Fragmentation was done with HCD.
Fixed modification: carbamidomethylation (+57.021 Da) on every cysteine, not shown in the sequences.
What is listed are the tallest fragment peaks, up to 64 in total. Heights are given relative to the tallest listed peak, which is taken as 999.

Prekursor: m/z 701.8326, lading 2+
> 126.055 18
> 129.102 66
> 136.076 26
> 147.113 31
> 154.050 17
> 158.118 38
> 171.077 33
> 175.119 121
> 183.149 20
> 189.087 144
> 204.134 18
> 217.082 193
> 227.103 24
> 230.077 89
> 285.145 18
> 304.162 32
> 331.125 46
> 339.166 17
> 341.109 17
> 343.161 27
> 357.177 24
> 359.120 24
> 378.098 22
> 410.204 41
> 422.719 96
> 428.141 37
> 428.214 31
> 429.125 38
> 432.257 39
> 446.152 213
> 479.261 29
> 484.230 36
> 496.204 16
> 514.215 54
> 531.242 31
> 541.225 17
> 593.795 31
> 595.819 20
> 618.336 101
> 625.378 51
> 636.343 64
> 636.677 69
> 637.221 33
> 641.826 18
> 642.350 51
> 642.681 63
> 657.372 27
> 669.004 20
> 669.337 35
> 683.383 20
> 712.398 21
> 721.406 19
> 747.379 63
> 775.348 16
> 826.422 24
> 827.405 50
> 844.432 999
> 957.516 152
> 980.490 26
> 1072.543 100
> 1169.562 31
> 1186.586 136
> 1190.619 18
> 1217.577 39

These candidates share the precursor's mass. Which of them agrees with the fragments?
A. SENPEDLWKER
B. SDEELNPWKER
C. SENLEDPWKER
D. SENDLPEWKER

SENDLPEWKER, listed as D. b and y ions that find a matching peak: 9 for A, 4 for B, 9 for C and 15 for D.

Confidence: 0.99
Interpreted peaks:
- 175.12: y1
- 189.09: a2
- 217.08: b2
- 227.10: PE internal
- 230.08: ND internal
- 304.16: y2
- 331.13: b3
- 341.11: END-H2O internal
- 343.16: NDL internal
- 359.12: END internal
- 422.72: y6++
- 428.14: b4-H2O
- 429.13: b4-NH3
- 432.26: y3
- 446.15: b4
- 479.26: y7++
- 541.23: b5-H2O
- 593.80: y9++
- 618.34: y4
- 747.38: y5
- 826.42: y6-H2O
- 827.41: y6-NH3
- 844.43: y6
- 957.52: y7
- 1072.54: y8
- 1169.56: y9-NH3
- 1186.59: y9